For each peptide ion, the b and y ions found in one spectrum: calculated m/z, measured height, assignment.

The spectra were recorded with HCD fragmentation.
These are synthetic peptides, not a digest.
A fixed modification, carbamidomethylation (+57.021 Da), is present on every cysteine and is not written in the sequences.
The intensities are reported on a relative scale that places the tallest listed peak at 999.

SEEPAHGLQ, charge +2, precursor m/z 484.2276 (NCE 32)
147.076 280 y1
217.082 999 b2
311.669 80 y6(2+)
317.182 40 y3
346.124 70 b3
454.241 370 y4
525.278 130 y5
622.331 819 y6
708.295 80 b7
751.373 290 y7
821.379 50 b8

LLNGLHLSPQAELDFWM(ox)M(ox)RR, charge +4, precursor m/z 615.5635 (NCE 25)
227.175 195 b2
341.218 24 b3
424.753 12 b8(2+)
479.723 49 y6(2+)
537.236 24 y7(2+)
537.309 24 b10(2+)
537.918 146 y12(3+)
566.929 12 y13(3+)
572.827 24 b11(2+)
593.778 37 y8(2+)
648.383 12 b6
650.310 49 y15(3+)
658.300 49 y9(2+)
693.818 110 y10(2+)
707.012 61 y17(3+)
745.026 999 y18(3+)
761.467 12 b7
762.378 12 b19(3+)
782.721 317 y19(3+)
806.374 122 y12(2+)
848.499 61 b8
849.890 73 y13(2+)
906.432 61 y14(2+)
974.961 37 y15(2+)

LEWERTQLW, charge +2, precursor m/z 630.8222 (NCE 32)
205.097 490 y1
243.134 370 b2
318.181 180 y2
416.719 50 y6(2+)
429.213 20 b3
472.235 90 b7(2+)
509.759 20 y7(2+)
547.287 10 y4
703.389 130 y5
714.357 90 b5
815.405 140 b6
832.431 300 y6
943.463 529 b7
1018.510 999 y7
1056.547 310 b8
1147.553 150 y8

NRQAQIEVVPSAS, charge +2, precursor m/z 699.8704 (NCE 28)
177.087 20 y2
264.119 40 y3
356.198 20 b6(2+)
361.172 999 y4
420.720 130 b7(2+)
460.240 100 y5
470.247 200 b4
519.788 50 b9(2+)
598.306 40 b5
711.390 40 b6
840.432 110 b7
939.501 220 b8
1038.569 949 b9

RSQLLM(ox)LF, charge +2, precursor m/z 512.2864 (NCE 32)
166.086 370 y1
243.145 40 b4(2+)
244.140 20 b2
279.170 280 y2
299.687 280 b5(2+)
372.199 120 b3
373.205 210 b6(2+)
426.206 50 y3
485.283 589 b4
598.367 989 b5
745.403 999 b6
858.487 220 b7

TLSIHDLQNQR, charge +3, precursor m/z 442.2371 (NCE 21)
175.119 20 y1
215.139 140 b2
417.220 40 y3
455.728 240 y7(2+)
512.270 30 y8(2+)
545.279 40 y4
555.786 999 y9(2+)
612.328 110 y10(2+)
658.363 20 y5
773.390 60 y6
910.449 20 y7

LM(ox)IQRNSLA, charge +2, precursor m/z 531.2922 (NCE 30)
203.139 110 y2
261.127 440 b2
374.211 70 b3
386.710 90 b6(2+)
430.226 699 b7(2+)
486.768 40 b8(2+)
560.315 150 y5
658.370 40 b5
688.374 310 y6
772.413 60 b6
801.458 999 y7
859.445 360 b7
948.493 120 y8
972.530 20 b8

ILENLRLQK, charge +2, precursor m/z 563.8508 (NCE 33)
147.113 280 y1
227.175 260 b2
356.218 30 b3
386.245 40 y6(2+)
388.255 30 y3
450.767 120 y7(2+)
507.309 350 y8(2+)
544.357 70 y4
657.441 80 y5
739.446 70 b6
771.484 330 y6
852.530 40 b7
900.526 999 y7
980.589 120 b8
1013.610 350 y8

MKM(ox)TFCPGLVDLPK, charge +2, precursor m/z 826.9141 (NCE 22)
147.113 95 y1
244.166 999 y2
260.143 666 b2
357.250 571 y3
407.178 226 b3
472.277 190 y4
508.226 166 b4
571.345 238 y5
573.305 59 y10(2+)
648.793 119 b11(2+)
655.294 547 b5
697.346 357 y12(2+)
705.335 95 b12(2+)
761.394 250 y13(2+)
815.325 571 b6
838.503 963 y8
998.534 725 y9
1082.483 107 b9
1145.602 333 y10
1181.552 178 b10
1246.650 583 y11
1296.578 488 b11
1393.685 511 y12
1409.663 583 b12

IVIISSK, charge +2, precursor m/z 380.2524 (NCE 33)
147.113 200 y1
213.160 340 b2
234.145 350 y2
321.177 999 y3
326.244 40 b3
434.261 420 y4
547.345 599 y5
646.413 220 y6

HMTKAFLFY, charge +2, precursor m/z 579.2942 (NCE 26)
182.081 220 y1
269.107 400 b2
329.150 729 y2
358.681 70 b6(2+)
370.154 40 b3
415.223 320 b7(2+)
442.234 30 y3
488.757 999 b8(2+)
498.249 100 b4
569.286 80 b5
589.302 20 y4
716.355 300 b6
788.434 30 y6
829.439 629 b7
889.482 460 y7
976.507 120 b8
1020.522 300 y8

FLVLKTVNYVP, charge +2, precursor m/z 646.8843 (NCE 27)
116.071 999 y1
215.139 90 y2
261.160 250 b2
360.228 130 b3
458.287 80 b8(2+)
473.312 50 b4
539.818 170 b9(2+)
601.407 30 b5
702.455 10 b6
820.456 10 y7
915.566 290 b8
933.540 20 y8
1032.609 30 y9
1078.630 500 b9
1177.698 260 b10